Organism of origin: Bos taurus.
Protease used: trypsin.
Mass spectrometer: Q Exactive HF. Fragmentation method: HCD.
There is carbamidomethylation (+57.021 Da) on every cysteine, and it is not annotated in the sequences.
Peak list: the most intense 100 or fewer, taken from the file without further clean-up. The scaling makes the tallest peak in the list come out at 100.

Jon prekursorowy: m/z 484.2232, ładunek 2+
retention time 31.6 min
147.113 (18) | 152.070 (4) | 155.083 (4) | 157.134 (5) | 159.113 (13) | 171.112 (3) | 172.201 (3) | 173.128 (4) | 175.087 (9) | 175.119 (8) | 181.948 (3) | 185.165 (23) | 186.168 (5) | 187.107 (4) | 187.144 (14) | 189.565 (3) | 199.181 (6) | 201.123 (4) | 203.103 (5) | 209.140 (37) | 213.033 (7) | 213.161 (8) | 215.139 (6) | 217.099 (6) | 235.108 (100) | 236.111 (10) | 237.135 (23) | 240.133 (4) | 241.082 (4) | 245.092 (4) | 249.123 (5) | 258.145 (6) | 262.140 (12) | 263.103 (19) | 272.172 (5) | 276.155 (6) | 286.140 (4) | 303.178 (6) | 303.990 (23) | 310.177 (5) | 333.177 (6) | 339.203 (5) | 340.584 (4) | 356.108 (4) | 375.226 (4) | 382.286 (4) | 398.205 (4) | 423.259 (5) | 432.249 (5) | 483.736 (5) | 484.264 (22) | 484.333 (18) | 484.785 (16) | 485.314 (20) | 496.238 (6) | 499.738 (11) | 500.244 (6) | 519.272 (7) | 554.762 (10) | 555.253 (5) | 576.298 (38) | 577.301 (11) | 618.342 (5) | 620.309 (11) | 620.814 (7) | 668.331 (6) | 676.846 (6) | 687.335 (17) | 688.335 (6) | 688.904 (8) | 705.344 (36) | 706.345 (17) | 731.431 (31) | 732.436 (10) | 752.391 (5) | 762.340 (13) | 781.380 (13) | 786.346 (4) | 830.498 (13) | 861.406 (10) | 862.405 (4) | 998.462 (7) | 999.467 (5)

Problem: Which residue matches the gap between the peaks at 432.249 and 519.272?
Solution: Taking the difference yields 87.023, in agreement with serine (S), residue mass 87.032.

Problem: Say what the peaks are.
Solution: y1 (147.113); y2 (262.140); y3 (375.226); y4 (432.249); y5 (519.272); y6 (576.298); y7 (705.344); b2 (263.103); y7-H2O (687.335); b2-H2O (245.092); a2 (235.108); int. SGL-H2O (240.133); int. SGL (258.145); int. GLD (286.140); a2 isotope (236.111); y6 isotope (577.301); y7-H2O isotope (688.335); y7 isotope (706.345)

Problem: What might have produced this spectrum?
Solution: DFEGSGLDK, probability 0.99
Probable co-eluting peptide: HVLATLGEK/2 at m/z 484.28, with b2 (237.135); y2 (276.155); y3 (333.177); y6 (618.342); y7 (731.431); y8 (830.498)